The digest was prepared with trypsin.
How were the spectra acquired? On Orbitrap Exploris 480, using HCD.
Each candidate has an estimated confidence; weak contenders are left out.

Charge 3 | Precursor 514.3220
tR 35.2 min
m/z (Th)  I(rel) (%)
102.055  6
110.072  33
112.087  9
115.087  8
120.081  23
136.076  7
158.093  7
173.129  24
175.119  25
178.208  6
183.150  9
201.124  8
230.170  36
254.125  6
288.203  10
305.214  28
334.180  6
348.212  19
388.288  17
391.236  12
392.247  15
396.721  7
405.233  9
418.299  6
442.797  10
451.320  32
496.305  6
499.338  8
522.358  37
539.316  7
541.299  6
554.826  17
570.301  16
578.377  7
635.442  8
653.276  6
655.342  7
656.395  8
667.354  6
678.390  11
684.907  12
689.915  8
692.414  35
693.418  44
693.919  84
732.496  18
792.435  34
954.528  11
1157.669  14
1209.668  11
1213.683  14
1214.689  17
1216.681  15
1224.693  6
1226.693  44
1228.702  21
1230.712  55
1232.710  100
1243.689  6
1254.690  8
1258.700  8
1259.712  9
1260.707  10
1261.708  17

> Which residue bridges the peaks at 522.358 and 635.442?
A residue mass of 113.084, that of leucine or isoleucine (L/I), matches the observed gap of 113.084.

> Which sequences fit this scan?
[TMTpro]-SFRNPLAK[TMTpro]
P(correct): 99%

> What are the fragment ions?
112.09 (immonium R-NH3); 120.08 (immonium F); 305.21 (whole tag); 348.21 (b3^2); 392.25 (b1); 396.72 (b4-NH3^2); 405.23 (b4^2); 451.32 (y1); 522.36 (y2); 539.32 (b2); 635.44 (y3); 678.39 (b3-NH3); 732.50 (y4); 792.44 (b4-NH3)

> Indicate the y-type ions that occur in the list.
y1, y2, y3 and y4.

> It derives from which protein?
Alpha-enolase (Eno1, P17182), residues 427 to 434.

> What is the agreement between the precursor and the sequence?
The expected m/z is 514.3200, making the error +3.8 ppm.